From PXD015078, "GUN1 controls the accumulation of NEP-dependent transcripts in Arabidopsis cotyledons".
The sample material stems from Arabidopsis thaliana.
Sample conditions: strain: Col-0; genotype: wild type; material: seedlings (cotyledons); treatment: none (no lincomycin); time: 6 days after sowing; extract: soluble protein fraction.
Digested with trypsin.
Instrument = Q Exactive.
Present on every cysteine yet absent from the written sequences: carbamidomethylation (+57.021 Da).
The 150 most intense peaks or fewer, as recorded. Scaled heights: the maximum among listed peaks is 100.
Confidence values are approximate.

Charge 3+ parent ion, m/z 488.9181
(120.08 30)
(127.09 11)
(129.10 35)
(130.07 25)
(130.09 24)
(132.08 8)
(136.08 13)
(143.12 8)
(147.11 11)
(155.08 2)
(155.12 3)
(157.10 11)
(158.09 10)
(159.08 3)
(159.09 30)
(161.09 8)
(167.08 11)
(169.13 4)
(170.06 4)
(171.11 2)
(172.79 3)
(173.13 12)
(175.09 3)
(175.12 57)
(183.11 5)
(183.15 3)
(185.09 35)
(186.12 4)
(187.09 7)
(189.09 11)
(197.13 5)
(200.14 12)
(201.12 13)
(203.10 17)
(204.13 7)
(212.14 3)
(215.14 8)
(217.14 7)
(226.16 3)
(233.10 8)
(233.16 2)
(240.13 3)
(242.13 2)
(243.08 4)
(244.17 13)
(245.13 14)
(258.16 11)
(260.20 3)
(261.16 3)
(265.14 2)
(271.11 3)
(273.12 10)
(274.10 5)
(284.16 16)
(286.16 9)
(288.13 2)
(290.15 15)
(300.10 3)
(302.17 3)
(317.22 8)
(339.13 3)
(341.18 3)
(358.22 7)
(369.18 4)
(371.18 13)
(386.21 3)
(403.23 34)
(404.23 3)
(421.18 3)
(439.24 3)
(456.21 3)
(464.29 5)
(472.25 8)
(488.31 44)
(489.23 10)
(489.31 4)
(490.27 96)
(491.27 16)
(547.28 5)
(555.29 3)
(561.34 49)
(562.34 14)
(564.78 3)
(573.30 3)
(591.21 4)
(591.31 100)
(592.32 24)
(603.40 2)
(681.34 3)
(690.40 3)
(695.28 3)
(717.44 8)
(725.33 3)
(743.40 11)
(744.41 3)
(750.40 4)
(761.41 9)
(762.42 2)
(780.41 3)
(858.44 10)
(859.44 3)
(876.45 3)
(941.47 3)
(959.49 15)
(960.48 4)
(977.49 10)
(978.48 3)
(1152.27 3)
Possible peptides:
- TTVWTDGLTSLDR: 0.99
Monoisotopic mass: 1463.7256 Da; Error: +4.7 ppm; Bonds covered: 9 of 12; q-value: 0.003; Observed mass: 1463.732 Da
Labelled peaks:
y1 175.12
y2 290.15
y3 403.23
y5 591.31
y7 761.41
y8 876.45
y9 977.49
b2 203.10
b3 302.17
y1-NH3 158.09
y2-NH3 273.12
y3-NH3 386.21
y4-H2O 472.25
y5-H2O 573.30
y7-H2O 743.40
y8-H2O 858.44
y9-H2O 959.49
b2-H2O 185.09
b3-H2O 284.16
int. GL-CO 143.12
int. TS-CO 161.09
int. GL 171.11
int. TV-CO 173.13
int. TV-H2O 183.11
int. TS 189.09
int. LT-H2O 197.13
int. TV 201.12
int. LT 215.14
int. VW-CO 258.16
int. TDG 274.10
int. VW 286.16
int. WT 288.13
imm W 159.09
y3+i 404.23
y5+i 592.32
y7-H2O+i 744.41
y7+i 762.42
y8-H2O+i 859.44
y9+i 978.48